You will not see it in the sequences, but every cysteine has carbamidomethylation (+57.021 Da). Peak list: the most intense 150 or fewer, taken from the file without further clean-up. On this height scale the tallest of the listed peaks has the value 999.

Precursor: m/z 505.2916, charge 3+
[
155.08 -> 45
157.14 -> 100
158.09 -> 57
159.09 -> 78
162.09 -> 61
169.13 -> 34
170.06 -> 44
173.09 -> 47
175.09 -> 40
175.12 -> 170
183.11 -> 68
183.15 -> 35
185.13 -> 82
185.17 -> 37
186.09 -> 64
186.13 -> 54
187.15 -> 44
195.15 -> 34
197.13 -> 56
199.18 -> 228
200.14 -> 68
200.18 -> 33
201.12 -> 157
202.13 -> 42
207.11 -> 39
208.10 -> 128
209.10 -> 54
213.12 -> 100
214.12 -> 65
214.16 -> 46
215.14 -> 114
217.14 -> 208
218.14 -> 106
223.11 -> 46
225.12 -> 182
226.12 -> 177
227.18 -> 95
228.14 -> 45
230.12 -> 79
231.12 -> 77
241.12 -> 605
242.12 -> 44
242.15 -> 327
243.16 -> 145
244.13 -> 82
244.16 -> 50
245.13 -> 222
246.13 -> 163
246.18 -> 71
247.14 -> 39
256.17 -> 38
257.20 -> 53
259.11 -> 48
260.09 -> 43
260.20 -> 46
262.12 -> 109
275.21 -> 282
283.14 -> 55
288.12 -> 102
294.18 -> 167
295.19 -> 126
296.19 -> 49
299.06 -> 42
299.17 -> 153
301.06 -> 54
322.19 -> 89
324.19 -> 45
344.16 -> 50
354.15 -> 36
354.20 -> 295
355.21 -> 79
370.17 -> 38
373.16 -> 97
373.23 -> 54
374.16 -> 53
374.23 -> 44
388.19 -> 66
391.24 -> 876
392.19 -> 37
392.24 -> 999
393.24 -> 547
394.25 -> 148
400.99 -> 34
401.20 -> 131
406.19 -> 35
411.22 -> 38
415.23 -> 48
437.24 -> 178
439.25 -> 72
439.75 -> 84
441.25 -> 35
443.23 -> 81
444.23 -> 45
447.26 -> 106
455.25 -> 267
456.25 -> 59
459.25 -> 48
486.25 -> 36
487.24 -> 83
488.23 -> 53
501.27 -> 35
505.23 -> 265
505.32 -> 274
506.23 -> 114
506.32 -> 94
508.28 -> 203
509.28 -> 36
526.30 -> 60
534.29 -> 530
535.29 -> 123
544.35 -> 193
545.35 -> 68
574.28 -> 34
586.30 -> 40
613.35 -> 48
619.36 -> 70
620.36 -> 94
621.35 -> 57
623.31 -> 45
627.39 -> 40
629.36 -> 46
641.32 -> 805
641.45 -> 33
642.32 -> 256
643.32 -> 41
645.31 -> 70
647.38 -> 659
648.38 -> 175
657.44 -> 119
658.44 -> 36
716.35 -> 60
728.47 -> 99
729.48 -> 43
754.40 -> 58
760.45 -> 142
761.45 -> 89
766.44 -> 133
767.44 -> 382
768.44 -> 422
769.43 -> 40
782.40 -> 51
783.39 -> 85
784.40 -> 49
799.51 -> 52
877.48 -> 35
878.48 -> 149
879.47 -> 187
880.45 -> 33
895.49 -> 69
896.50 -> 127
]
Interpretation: (+26)-VDITADIILSGDKK
Assignment confidence: probable, 85%
Monoisotopic mass: 1512.8399 Da
Precursor mass error: +8.6 ppm
Cleavages seen: 9 of 13
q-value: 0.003
Observed mass: 1512.853 Da
Order not fixed by the main ion series: V1-D2, A5-D6, G11-D12
Marked peaks:
  275.21 y2
  447.26 y4
  534.29 y5
  647.38 y6
  324.19 y6++
  760.45 y7
  241.12 b2
  354.20 b3
  455.25 b4
  641.32 b6
  754.40 b7
  257.20 y2-H2O
  629.36 y6-H2O
  223.11 b2-H2O
  437.24 b4-H2O
  508.28 b5-H2O
  623.31 b6-H2O
  213.12 a2
  260.09 internal SGD
  288.12 internal TAD
  388.19 internal SGDK
  401.20 internal DITA
  242.12 b2 isotope
  355.21 b3 isotope
  456.25 b4 isotope
  509.28 b5-H2O isotope
  535.29 y5 isotope
  642.32 b6 isotope
  643.32 b6 2nd isotope
  648.38 y6 isotope
  761.45 y7 isotope

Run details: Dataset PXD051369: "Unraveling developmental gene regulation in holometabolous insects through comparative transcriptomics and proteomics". organism=Bombyx mori. Sample conditions: material: whole animal; time: egg, freshly laid (white); stage: egg. For digestion, trypsin was used. Fragmentation by HCD; spectra measured on Orbitrap Exploris 480.